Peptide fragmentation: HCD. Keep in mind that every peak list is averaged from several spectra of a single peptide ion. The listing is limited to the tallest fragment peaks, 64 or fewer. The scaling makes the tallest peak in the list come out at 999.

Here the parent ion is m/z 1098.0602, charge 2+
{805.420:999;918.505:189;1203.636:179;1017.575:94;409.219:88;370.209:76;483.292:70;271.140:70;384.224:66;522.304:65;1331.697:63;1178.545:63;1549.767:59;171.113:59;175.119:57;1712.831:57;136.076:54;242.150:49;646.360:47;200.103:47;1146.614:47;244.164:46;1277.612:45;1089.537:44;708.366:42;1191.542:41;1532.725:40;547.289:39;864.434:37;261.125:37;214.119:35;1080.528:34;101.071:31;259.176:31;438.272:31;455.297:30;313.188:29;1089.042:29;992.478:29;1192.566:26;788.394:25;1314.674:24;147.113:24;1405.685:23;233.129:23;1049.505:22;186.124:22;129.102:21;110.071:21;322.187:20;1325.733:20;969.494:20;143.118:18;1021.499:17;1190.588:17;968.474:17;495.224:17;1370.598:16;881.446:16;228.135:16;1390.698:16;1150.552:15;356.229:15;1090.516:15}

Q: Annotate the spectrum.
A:
m/z 175.119: y1
m/z 322.187: y2
m/z 409.219: y3
m/z 522.304: y4
m/z 708.366: y6
m/z 805.420: y7
m/z 918.505: y8
m/z 1017.575: y9
m/z 1146.614: y10
m/z 1203.636: y11
m/z 1331.697: y12
m/z 1549.767: y13
m/z 1712.831: y14
m/z 171.113: b2
m/z 242.150: b3
m/z 370.209: b4
m/z 483.292: b5
m/z 646.360: b6
m/z 992.478: b8
m/z 1049.505: b9
m/z 1178.545: b10
m/z 1277.612: b11
m/z 1390.698: b12
m/z 788.394: y7-NH3
m/z 1314.674: y12-NH3
m/z 1532.725: y13-NH3
m/z 143.118: a2
m/z 455.297: a5
m/z 1021.499: a9
m/z 1150.552: a10
m/z 1089.537: precursor-NH3^2
m/z 200.103: int(AQ)
m/z 271.140: int(AAQ)
m/z 313.188: int(AQL)
m/z 384.224: int(AAQL)
m/z 495.224: int(LYW(diox))
m/z 101.071: imm(Q)
m/z 136.076: imm(Y)

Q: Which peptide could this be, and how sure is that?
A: VAAQLYW(diox)QGEVIPGEISFR - very strong

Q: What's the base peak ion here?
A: m/z 805.420 is identified as y7, representing the last 7 residues (PGEISFR), charge 1+.

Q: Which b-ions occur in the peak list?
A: b2, b3, b4, b5, b6, b8, b9, b10, b11 and b12.

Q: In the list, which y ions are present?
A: y1, y2, y3, y4, y6, y7, y8, y9, y10, y11, y12, y13 and y14.

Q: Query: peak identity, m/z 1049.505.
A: m/z 1049.505: b9, the first 9 residues (VAAQLYWQG), charge 1+.